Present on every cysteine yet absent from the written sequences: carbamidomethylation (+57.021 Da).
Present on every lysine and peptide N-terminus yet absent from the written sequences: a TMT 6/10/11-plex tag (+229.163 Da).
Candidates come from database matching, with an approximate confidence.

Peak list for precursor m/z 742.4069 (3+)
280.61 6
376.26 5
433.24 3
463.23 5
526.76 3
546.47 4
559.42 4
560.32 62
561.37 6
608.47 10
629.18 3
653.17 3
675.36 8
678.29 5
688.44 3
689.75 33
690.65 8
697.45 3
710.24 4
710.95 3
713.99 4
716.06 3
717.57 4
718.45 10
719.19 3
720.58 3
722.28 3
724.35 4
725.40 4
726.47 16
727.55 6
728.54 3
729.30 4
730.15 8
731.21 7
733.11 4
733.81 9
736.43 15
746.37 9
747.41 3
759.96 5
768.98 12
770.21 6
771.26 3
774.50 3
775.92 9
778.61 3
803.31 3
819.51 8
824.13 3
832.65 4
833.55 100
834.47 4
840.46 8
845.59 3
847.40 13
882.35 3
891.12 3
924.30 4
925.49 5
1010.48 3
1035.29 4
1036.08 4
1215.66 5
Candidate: RVLYAYGYYTGEPSK [confident]
Modifications: only the fixed ones
Calculated mass: 2224.1934 Da
Backbone bonds with an ion: 9 of 14
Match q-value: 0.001
Species: Homo sapiens
Neutral mass: 2224.199 Da
Specificity: one end was not made by the enzyme
Residues the ladder does not order: R1-A5, Y6-G7
Assigned peaks: y3^2+ = 280.61, y1 = 376.26, y2 = 463.23, b7^2+ = 526.76, y3 = 560.32, y3 isotope = 561.37, b8^2+ = 608.47, b9^2+ = 689.75, y10^2+ = 697.45, precursor-18^3+ = 736.43, y5 = 746.37, y5 isotope = 747.41, b11^2+ = 768.98, b12^2+ = 833.55, y6 = 847.40, b14^2+ = 925.49, y7 = 1010.48, b8 = 1215.66

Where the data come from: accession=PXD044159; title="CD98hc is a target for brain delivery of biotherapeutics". The sample was sourced from Homo sapiens. The protease used was trypsin. Run on Orbitrap Fusion, fragmented with CID. Fragments were measured at unit resolution, so match them within 0.5 m/z.